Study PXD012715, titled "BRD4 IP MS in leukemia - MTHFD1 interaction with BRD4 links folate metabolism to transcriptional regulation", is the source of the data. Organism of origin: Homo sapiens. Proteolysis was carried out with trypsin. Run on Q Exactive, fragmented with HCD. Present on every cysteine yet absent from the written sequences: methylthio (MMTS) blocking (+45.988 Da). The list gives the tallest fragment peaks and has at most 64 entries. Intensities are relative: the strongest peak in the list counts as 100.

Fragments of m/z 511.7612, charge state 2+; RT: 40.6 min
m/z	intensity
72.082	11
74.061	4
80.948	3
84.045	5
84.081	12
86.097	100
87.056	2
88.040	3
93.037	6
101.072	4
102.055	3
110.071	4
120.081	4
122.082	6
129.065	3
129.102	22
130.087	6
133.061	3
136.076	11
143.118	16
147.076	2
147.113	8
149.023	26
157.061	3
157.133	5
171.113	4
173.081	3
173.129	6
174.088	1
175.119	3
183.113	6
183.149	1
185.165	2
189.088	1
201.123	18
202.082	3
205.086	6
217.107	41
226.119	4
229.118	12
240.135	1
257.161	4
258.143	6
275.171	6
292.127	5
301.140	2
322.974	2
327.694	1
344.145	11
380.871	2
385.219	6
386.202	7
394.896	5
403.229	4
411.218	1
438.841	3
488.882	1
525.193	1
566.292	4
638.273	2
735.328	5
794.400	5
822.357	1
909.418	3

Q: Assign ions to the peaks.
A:
imm. Q-NH3 84.045
imm. K-NH3 84.081
imm. L/I 86.097
imm. D 88.040
imm. Q 101.072
y1-H2O 129.102
y1-NH3 130.087
imm. Y 136.076
y1 147.113
a2 201.123
b2 229.118
y2-H2O 257.161
y2-NH3 258.143
y2 275.171
internal-YQ 292.127
b3 344.145
y3-H2O 385.219
y3-NH3 386.202
y3 403.229
y4 566.292
y6 794.400

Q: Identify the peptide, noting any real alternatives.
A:
1. LDDLYQQK: 99%

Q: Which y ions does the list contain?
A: y1, y2, y3, y4 and y6.

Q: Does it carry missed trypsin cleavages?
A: None present.